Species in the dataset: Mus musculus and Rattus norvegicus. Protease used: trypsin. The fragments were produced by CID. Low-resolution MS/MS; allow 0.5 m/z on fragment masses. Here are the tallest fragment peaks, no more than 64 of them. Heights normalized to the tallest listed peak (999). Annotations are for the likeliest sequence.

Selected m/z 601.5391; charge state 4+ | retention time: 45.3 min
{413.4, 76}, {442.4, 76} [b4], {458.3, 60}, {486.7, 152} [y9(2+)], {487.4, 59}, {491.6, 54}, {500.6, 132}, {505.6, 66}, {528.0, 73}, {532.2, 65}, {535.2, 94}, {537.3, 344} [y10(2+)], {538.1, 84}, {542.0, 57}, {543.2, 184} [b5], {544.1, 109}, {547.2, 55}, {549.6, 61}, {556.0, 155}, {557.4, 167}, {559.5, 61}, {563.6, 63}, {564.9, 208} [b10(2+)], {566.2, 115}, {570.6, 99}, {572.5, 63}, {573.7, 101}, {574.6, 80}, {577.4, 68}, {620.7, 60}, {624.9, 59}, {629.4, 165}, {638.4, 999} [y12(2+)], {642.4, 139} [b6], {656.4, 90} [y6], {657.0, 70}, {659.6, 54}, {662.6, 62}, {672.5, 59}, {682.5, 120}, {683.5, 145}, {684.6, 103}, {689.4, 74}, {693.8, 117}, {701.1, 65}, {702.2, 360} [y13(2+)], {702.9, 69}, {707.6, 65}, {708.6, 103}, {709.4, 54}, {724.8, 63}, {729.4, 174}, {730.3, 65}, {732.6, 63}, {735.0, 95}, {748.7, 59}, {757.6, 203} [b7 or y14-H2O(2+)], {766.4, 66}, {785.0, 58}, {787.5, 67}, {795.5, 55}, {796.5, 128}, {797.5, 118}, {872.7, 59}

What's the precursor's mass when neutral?
2402.127 Da, from (m/z − 1.00728) × 4.

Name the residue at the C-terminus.
R (arginine).

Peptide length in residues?
The peptide is 22 residues long.

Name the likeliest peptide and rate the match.
- SLKLTVDDQQAMTGQMAGDHTR | 0.99

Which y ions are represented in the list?
y6, y9, y10, y12 and y13.